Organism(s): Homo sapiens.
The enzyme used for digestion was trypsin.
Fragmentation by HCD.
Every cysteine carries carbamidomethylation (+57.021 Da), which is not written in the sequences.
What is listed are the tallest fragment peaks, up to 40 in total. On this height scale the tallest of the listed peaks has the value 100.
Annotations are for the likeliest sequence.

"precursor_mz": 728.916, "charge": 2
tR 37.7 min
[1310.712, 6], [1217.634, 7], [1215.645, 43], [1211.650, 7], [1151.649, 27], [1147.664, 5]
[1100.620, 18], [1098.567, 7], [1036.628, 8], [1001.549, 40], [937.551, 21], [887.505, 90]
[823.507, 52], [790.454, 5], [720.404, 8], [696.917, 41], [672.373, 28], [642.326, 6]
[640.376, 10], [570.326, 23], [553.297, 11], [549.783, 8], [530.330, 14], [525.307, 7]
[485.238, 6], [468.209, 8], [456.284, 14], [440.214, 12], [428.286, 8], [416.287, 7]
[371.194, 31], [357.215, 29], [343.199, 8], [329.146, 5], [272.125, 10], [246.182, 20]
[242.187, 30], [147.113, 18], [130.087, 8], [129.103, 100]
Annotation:
- y1-18, 129.10
- y8, 887.51
- y8-64, 823.51
- y11, 1215.65
- prec-64^2, 696.92
- y9, 1001.55
- b2, 242.19
- b3, 357.22
- y12^2, 672.37
- y11-64, 1151.65
- b5, 570.33
- y9-64, 937.55
- y2, 246.18
- y1, 147.11
- y10, 1100.62
- b4, 456.28
- y5, 530.33
- b5-17, 553.30
- y12-64^2, 640.38
- y1-17, 130.09
- b10^2, 549.78
- prec-17^2, 720.40
- KDV internal, 343.20
- a4, 428.29
- y4, 416.29
- b11, 1211.65
- b10, 1098.57
- b12, 1310.71
- PM[+15.9949]INGI internal, 642.33
- y7, 790.45
- DVN internal, 329.15
First choice: IKDVNPM[+15.9949]INGIVK (firm)
PTMs: oxidation on M7
Formula: C64H113N17O19S
Calculated mass: 1455.8119 Da
Bonds covered: 11 of 12
Source protein: Fatty-acid amide hydrolase 2 (FAAH2, Q6GMR7)
Observed mass: 1455.817 Da
Residues the ladder does not order: M7-I8